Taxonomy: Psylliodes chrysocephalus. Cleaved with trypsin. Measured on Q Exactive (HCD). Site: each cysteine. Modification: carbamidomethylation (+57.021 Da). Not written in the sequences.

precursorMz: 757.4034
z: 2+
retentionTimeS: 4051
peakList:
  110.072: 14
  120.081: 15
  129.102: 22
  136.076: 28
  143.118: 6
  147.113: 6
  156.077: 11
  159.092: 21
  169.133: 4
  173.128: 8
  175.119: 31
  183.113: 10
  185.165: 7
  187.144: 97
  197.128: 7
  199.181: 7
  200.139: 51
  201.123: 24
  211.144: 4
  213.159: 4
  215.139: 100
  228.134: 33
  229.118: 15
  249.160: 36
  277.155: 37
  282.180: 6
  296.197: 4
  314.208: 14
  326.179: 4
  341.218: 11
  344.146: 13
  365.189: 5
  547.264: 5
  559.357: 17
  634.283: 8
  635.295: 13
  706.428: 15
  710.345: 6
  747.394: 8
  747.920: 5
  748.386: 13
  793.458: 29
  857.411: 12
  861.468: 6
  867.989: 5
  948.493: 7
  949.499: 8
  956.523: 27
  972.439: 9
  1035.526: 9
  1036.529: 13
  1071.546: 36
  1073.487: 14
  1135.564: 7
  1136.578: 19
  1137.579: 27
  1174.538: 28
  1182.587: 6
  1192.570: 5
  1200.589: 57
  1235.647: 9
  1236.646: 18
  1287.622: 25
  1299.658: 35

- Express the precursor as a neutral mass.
  1512.792 Da = 2 × (m/z − 1.00728).

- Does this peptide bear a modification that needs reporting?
  None.

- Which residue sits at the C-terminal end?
  Arginine, i.e. R.

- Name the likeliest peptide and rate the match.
  TLVEDYSFGTLLR
Reliability: very likely

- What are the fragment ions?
  120.08 [immonium F] | 136.08 [immonium Y] | 175.12 [y1] | 185.17 [internal LV-CO] | 187.14 [a2] | 197.13 [b2-H2O] | 201.12 [internal VE-CO] | 213.16 [internal LV] | 215.14 [b2] | 229.12 [internal VE] | 296.20 [b3-H2O] | 314.21 [b3] | 344.15 [internal VED] | 559.36 [y5] | 706.43 [y6] | 793.46 [y7] | 956.52 [y8] | 1071.55 [y9] | 1182.59 [y10-H2O] | 1200.59 [y10] | 1299.66 [y11]